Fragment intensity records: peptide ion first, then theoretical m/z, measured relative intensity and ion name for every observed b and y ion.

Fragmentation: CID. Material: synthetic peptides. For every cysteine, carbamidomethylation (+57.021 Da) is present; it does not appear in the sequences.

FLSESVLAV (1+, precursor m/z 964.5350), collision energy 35
-----
(302.207 1) (y3)
(348.192 1) (b3)
(401.276 3) (y4)
(477.234 4) (b4)
(488.308 3) (y5)
(564.266 3) (b5)
(617.350 8) (y6)
(663.335 32) (b6)
(704.383 5) (y7)
(776.419 55) (b7)
(817.467 1) (y8)
(847.456 100) (b8)
-----

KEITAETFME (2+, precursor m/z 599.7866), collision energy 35
-----
(258.145 4) (b2)
(272.160 1) (b5^2+)
(279.101 48) (y2)
(371.229 21) (b3)
(387.206 1) (b7^2+)
(426.169 15) (y3)
(460.740 7) (b8^2+)
(472.277 17) (b4)
(526.260 43) (b9^2+)
(527.217 42) (y4)
(543.314 40) (b5)
(656.260 27) (y5)
(672.356 55) (b6)
(727.297 15) (y6)
(773.404 31) (b7)
(828.344 23) (y7)
(920.472 100) (b8)
(941.428 4) (y8)
(1051.513 89) (b9)
(1070.471 1) (y9)
-----

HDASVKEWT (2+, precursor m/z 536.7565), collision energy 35
-----
(206.085 1) (b4^2+)
(253.093 37) (b2)
(282.145 2) (y4^2+)
(306.145 23) (y2)
(319.666 1) (b6^2+)
(324.130 8) (b3)
(375.195 10) (y6^2+)
(384.188 6) (b7^2+)
(411.162 6) (b4)
(435.187 2) (y3)
(468.227 18) (y8^2+)
(477.227 100) (b8^2+)
(510.231 22) (b5)
(563.282 9) (y4)
(638.326 18) (b6)
(662.351 5) (y5)
(749.383 40) (y6)
(767.368 11) (b7)
(820.420 35) (y7)
(935.447 21) (y8)
(953.448 3) (b8)
-----

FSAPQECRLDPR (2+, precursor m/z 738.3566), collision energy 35
-----
(235.108 1) (b2)
(272.172 49) (y2)
(306.145 1) (b3)
(403.198 1) (b4)
(408.711 1) (y6^2+)
(473.232 1) (y7^2+)
(500.283 1) (y4)
(531.256 1) (b5)
(537.261 1) (y8^2+)
(545.261 1) (b9^2+)
(585.788 1) (y9^2+)
(621.306 1) (y10^2+)
(651.301 1) (b11^2+)
(656.384 1) (y5)
(660.299 1) (b6)
(664.822 1) (y11^2+)
(816.414 1) (y6)
(820.329 1) (b7)
(945.457 1) (y7)
(976.431 1) (b8)
(1073.516 1) (y8)
(1089.515 1) (b9)
(1204.542 100) (b10)
(1241.606 1) (y10)
(1301.594 1) (b11)
(1328.638 1) (y11)
-----

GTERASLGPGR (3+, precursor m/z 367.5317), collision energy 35
-----
(159.076 8) (b2)
(165.100 14) (y3^2+)
(175.119 1) (y1)
(193.611 19) (y4^2+)
(222.614 2) (b4^2+)
(232.140 7) (y2)
(250.153 13) (y5^2+)
(258.132 3) (b5^2+)
(288.119 3) (b3)
(293.669 3) (y6^2+)
(301.648 10) (b6^2+)
(329.188 53) (y7^2+)
(329.193 53) (y3)
(358.190 45) (b7^2+)
(386.215 100) (y4)
(386.701 100) (b8^2+)
(407.238 4) (y8^2+)
(435.227 1) (b9^2+)
(444.220 1) (b4)
(463.738 1) (b10^2+)
(471.759 71) (y9^2+)
(499.299 11) (y5)
(515.257 3) (b5)
(586.331 1) (y6)
(602.289 9) (b6)
(657.368 1) (y7)
(715.373 9) (b7)
(772.395 4) (b8)
-----

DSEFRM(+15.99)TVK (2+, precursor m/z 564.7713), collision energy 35
-----
(203.066 1) (b2)
(246.181 2) (y2)
(318.143 1) (b5^2+)
(325.686 1) (y5^2+)
(332.109 2) (b3)
(347.229 1) (y3)
(399.221 19) (y6^2+)
(442.184 4) (b7^2+)
(463.742 4) (y7^2+)
(479.177 1) (b4)
(491.719 3) (b8^2+)
(494.264 2) (y4)
(507.258 100) (y8^2+)
(635.278 3) (b5)
(650.365 2) (y5)
(782.314 2) (b6)
(797.434 3) (y6)
(883.361 8) (b7)
(926.476 1) (y7)
(982.430 25) (b8)
-----

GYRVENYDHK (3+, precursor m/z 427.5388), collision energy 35
-----
(142.589 6) (y2^2+)
(147.113 10) (y1)
(189.100 5) (b3^2+)
(200.103 2) (y3^2+)
(221.092 10) (b2)
(238.634 3) (b4^2+)
(281.635 34) (y4^2+)
(284.172 50) (y2)
(303.156 23) (b5^2+)
(338.656 70) (y5^2+)
(360.177 15) (b6^2+)
(377.193 34) (b3)
(399.199 66) (y3)
(403.177 16) (y6^2+)
(441.709 14) (b7^2+)
(452.712 6) (y7^2+)
(476.262 29) (b4)
(499.222 20) (b8^2+)
(530.762 100) (y8^2+)
(562.262 64) (y4)
(567.752 53) (b9^2+)
(605.304 80) (b5)
(612.294 7) (y9^2+)
(676.305 48) (y5)
(719.347 35) (b6)
(805.348 5) (y6)
(882.410 4) (b7)
(904.416 1) (y7)
(997.437 7) (b8)
-----

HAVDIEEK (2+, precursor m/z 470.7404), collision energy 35
-----
(147.113 22) (y1)
(209.103 36) (b2)
(212.103 18) (b4^2+)
(276.155 50) (y2)
(308.172 4) (b3)
(317.158 6) (y5^2+)
(397.688 7) (b7^2+)
(402.211 17) (y7^2+)
(405.198 13) (y3)
(423.199 54) (b4)
(518.282 47) (y4)
(536.283 11) (b5)
(633.309 19) (y5)
(665.325 100) (b6)
(732.377 67) (y6)
(794.368 41) (b7)
(803.415 40) (y7)
-----

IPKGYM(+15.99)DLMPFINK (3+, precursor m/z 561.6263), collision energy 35
-----
(170.123 1) (b3^2+)
(211.144 1) (b2)
(261.156 3) (y2)
(261.158 3) (y4^2+)
(280.166 1) (b5^2+)
(309.684 22) (y5^2+)
(339.239 1) (b3)
(353.683 1) (b6^2+)
(374.240 3) (y3)
(375.204 8) (y6^2+)
(396.261 1) (b4)
(411.197 10) (b7^2+)
(431.746 2) (y7^2+)
(467.739 37) (b8^2+)
(489.260 2) (y8^2+)
(521.308 6) (y4)
(533.259 74) (b9^2+)
(581.785 1) (b10^2+)
(618.361 100) (y5)
(644.309 2) (y10^2+)
(655.320 3) (b11^2+)
(706.359 5) (b6)
(711.862 3) (b12^2+)
(736.867 6) (y12^2+)
(749.401 30) (y6)
(768.883 3) (b13^2+)
(785.394 39) (y13^2+)
(821.386 5) (b7)
(862.486 7) (y7)
(934.470 8) (b8)
(977.512 3) (y8)
(1065.511 9) (b9)
-----

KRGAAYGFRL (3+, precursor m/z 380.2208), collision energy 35
-----
(132.102 1) (y1)
(143.105 1) (b2^2+)
(171.616 1) (b3^2+)
(207.135 4) (b4^2+)
(218.139 2) (y3^2+)
(242.653 7) (b5^2+)
(246.650 8) (y4^2+)
(285.203 1) (b2)
(288.203 8) (y2)
(324.185 21) (b6^2+)
(328.182 26) (y5^2+)
(342.225 1) (b3)
(352.696 3) (b7^2+)
(363.700 2) (y6^2+)
(399.219 1) (y7^2+)
(413.262 5) (b4)
(426.230 1) (b8^2+)
(427.730 1) (y8^2+)
(435.271 19) (y3)
(484.299 12) (b5)
(492.293 100) (y4)
(504.280 1) (b9^2+)
(505.780 3) (y9^2+)
(647.362 2) (b6)
(655.356 12) (y5)
(704.384 1) (b7)
(726.393 1) (y6)
(851.452 1) (b8)
-----

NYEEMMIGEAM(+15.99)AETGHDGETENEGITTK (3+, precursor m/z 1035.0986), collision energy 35
-----
(349.208 1) (y3)
(407.156 2) (b3)
(446.225 1) (y8^2+)
(462.292 1) (y4)
(519.314 2) (y5)
(536.199 2) (b4)
(561.270 1) (y10^2+)
(647.294 1) (y12^2+)
(648.356 1) (y6)
(667.239 3) (b5)
(715.823 1) (y13^2+)
(744.334 3) (y14^2+)
(762.399 2) (y7)
(794.858 4) (y15^2+)
(798.280 8) (b6)
(859.379 3) (y16^2+)
(891.442 1) (y8)
(894.898 12) (y17^2+)
(911.364 27) (b7)
(963.371 4) (b17^2+)
(968.385 12) (b8)
(968.415 12) (y18^2+)
(991.882 2) (b18^2+)
(992.490 4) (y9)
(1056.403 2) (b19^2+)
(1068.455 16) (y20^2+)
(1096.966 100) (y21^2+)
(1097.428 100) (b9)
(1121.532 2) (y10)
(1168.465 2) (b10)
(1171.448 1) (b21^2+)
(1178.554 3) (y11)
(1219.028 20) (y23^2+)
(1228.470 1) (b22^2+)
(1292.991 2) (b23^2+)
(1293.580 2) (y12)
(1315.500 2) (b11)
(1378.044 3) (b25^2+)
(1386.537 1) (b12)
(1428.568 1) (b26^2+)
(1430.639 1) (y13)
(1479.092 1) (b27^2+)
(1487.661 1) (y14)
(1515.580 2) (b13)
(1588.708 1) (y15)
(1616.628 1) (b14)
(1810.708 1) (b16)
(1925.735 1) (b17)
(1935.824 1) (y18)
-----